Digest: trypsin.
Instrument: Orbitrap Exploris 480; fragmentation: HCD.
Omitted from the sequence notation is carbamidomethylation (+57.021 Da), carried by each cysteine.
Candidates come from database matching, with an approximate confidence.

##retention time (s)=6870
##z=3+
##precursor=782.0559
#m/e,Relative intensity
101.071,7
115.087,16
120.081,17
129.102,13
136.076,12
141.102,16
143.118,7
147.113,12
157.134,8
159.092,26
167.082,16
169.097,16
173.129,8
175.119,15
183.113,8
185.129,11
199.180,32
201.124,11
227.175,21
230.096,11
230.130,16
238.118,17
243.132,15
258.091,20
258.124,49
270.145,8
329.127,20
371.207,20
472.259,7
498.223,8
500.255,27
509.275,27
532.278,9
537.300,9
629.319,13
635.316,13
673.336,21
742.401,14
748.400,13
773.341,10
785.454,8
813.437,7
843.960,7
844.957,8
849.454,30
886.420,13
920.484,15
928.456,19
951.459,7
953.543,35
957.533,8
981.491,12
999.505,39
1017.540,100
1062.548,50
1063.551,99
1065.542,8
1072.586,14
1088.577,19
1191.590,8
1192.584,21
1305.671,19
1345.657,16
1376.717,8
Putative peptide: LIEGSELADAPCAPATLEM[+15.9949]LAR
P(correct): 99%
Close rivals: -
Mods: oxidation on M19 | Elemental formula: C99H166N26O35S2 | Precursor mass error: +0.4 ppm | Cleavages seen: 13 of 21 | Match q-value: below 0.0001 | Precursor neutral mass: 2343.146 Da
Peak assignments: y1+ (175.12), a2+ (199.18), b2+ (227.18), int. PAT (270.15), int. APC (329.13), y9++ (509.28), b6+ (629.32), y5+ (635.32), y12++ (673.34), b7+ (742.40), y6+ (748.40), y7-CH4SO+ (785.45), b8+ (813.44), y7+ (849.45), y8+ (920.48), b9+ (928.46), y9-CH4SO+ (953.54), b10-H2O+ (981.49), b10+ (999.51), y9+ (1017.54), y10+ (1088.58), y12+ (1345.66)
Apparently also in the isolation window: WALEPAEIDGVSFK (2+, m/z 781.40): y1+ (147.11), b2+ (258.12), b3+ (371.21), y5+ (537.30), y10+ (1062.55), y11+ (1191.59)